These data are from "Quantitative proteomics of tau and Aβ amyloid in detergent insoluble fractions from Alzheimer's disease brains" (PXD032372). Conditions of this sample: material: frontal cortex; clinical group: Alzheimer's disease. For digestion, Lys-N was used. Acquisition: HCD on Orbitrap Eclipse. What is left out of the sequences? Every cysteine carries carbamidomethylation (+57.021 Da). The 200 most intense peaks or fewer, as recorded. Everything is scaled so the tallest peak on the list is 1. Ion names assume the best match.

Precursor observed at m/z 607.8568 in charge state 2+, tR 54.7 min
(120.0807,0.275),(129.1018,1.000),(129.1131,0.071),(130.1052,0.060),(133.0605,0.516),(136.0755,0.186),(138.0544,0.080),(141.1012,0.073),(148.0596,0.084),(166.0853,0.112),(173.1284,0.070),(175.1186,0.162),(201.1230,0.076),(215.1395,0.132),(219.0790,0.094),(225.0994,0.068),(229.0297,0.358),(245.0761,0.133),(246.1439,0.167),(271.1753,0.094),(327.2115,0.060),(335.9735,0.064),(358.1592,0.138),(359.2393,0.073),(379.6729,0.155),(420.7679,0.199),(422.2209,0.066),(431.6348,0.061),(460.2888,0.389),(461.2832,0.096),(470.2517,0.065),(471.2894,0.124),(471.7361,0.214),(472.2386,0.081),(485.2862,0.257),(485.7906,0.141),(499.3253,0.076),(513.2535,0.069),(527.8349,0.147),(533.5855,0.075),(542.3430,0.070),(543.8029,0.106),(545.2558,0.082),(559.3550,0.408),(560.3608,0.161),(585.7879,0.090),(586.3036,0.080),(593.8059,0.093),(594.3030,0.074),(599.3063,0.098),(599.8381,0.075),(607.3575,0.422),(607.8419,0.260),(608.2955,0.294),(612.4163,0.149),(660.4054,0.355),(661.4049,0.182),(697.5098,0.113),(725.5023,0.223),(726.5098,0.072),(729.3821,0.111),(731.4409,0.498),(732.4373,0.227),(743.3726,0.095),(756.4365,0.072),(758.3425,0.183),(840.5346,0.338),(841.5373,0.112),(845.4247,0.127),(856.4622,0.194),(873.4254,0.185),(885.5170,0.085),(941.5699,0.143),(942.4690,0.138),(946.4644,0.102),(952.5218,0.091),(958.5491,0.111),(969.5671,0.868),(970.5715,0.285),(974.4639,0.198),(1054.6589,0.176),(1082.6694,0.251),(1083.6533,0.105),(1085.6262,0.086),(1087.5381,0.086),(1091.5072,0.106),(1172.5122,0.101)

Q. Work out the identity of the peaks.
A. 133.0605: y(1), 246.1439: y(2), 543.8029: y(9)(2+), 499.3253: b(4), 612.4163: b(5), 725.5023: b(6), 840.5346: b(7), 420.7679: b(7)(2+), 969.5671: b(8), 485.2862: b(8)(2+), 1082.6694: b(9), 358.1592: y(3)-17, 697.5098: a(6), 941.5699: a(8), 1054.6589: a(9), 129.1131: imm. R, 485.7906: b(8)(2+) isotope, 726.5098: b(6) isotope, 841.5373: b(7) isotope, 970.5715: b(8) isotope

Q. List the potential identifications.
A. KRTLLIDELN
How sure: confident, 99%

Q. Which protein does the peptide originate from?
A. Anillin (ANLN, Q9NQW6), residues 769 to 778.